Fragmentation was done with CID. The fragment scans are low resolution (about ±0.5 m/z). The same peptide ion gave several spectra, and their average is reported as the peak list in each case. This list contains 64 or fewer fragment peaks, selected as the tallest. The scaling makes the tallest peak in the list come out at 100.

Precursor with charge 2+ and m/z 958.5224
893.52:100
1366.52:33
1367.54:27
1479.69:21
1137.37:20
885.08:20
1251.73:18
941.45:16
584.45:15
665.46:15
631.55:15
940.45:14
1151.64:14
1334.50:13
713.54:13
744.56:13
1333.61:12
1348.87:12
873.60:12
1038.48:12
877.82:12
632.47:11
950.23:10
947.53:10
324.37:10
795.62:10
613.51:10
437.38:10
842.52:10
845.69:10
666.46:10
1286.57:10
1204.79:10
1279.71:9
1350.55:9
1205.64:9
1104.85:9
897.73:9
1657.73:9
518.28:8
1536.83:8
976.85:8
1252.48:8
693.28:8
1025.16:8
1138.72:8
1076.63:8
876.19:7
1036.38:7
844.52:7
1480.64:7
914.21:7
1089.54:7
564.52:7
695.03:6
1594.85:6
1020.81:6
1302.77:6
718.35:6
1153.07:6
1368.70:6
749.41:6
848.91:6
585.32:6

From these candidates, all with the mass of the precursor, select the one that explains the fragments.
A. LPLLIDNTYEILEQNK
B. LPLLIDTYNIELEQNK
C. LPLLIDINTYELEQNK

Candidate A. Matched b and y fragment ions: 12 for A, 9 for B and 9 for C.

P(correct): 99%
Identified fragments:
- 1366.52: y11
- 1367.54: y11+i
- 1479.69: y12
- 1251.73: y10
- 665.46: b6
- 631.55: y5
- 744.56: y6
- 873.60: y7
- 324.37: b3
- 613.51: y5-18
- 437.38: b4
- 518.28: y4
- 844.52: y14-18(2+)
- 1480.64: y12+i